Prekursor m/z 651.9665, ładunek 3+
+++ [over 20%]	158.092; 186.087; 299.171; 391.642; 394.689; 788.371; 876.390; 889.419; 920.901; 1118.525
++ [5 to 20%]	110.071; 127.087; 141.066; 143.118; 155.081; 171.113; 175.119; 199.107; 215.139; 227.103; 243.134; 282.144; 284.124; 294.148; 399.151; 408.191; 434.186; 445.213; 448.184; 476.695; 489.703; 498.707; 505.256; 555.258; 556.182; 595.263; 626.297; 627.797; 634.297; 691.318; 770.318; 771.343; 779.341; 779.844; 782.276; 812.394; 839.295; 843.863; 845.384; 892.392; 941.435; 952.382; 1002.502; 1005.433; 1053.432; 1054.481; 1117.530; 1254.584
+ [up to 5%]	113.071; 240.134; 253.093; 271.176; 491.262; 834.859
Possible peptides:
1) IGPEGDMHDITPGEC[+57.0215]AVR [almost certain, 99%]
Modifications: carbamidomethylation on C15
Molecular formula: C80H128N24O29S2
Error: +2.9 ppm
Intensity explained: 62%
Bond coverage: 13 of 17
Protein: S-methylmethionine--homocysteine S-methyltransferase BHMT2 (BHMT2, Q9H2M3)
Protein's organism: Homo sapiens
Measured neutral mass: 1952.878 Da
Order not fixed by the main ion series: G5-M7, C15-V17
Identified fragments: {"y1": 175.119, "y4": 505.256, "y5": 634.297, "y6": 691.318, "y7": 788.371, "y7^2": 394.689, "y8": 889.419, "y8^2": 445.213, "y9": 1002.502, "y10": 1117.530, "y11": 1254.584, "y11^2": 627.797, "y14^2": 779.341, "y15^2": 843.863, "y16^2": 892.392, "y16^3": 595.263, "y17^2": 920.901, "b2": 171.113, "b9": 952.382, "b9^2": 476.695, "y1-NH3": 158.092, "y7-NH3": 771.343, "y15-H2O^2": 834.859, "a2": 143.118, "int(GP-CO)": 127.087, "int(GP)": 155.081, "int(TP)": 199.107, "int(IT)": 215.139, "int(PE)": 227.103, "int(HD)": 253.093, "int(GPE)": 284.124, "int(PEGD)": 399.151, "imm H": 110.071, "y14^2 isotope": 779.844, "y10 isotope": 1118.525}

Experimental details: The biological source of the sample is Homo sapiens. The sample: method: Q Exactive, LC-MS/MS. Fragmentation method: HCD.